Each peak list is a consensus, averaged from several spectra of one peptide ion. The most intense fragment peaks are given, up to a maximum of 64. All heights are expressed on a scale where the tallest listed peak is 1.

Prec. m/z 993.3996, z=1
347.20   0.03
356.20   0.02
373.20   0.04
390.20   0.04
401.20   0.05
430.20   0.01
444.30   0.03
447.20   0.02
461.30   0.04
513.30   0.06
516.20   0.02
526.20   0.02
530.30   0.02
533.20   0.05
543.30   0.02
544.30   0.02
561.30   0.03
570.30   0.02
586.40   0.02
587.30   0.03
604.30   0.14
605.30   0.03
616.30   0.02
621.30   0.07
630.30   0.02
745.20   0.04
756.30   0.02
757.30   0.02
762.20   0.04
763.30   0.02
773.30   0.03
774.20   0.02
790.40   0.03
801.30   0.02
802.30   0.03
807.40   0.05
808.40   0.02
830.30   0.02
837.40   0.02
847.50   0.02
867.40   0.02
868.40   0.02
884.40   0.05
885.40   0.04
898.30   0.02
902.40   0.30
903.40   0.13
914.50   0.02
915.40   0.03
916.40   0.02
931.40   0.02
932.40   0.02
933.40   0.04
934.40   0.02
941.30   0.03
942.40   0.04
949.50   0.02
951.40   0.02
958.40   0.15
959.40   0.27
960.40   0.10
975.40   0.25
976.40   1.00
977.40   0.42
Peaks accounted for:
ion	m/z
y4	461.30
y5	621.30
y6	807.40
y5-NH3	604.30
precursor-H2O	975.40
precursor-NH3	976.40
y5-NH3 13C	605.30
y6 13C	808.40
Suggested sequence: WWC[Carbamidomethyl]NDGR (prob. 99%)
Molecular formula: C43H56N14O12S
Calculated monoisotopic mass: 992.3923 Da
Backbone bonds with an ion: 3 of 6
Source protein: Lysozyme C (LYZ, P00698)
Order not fixed by the main ion series: N4-R7

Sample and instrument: Biological source: Gallus gallus. Peptide fragmentation: CID. Expect fragment mass errors of up to 0.5 m/z.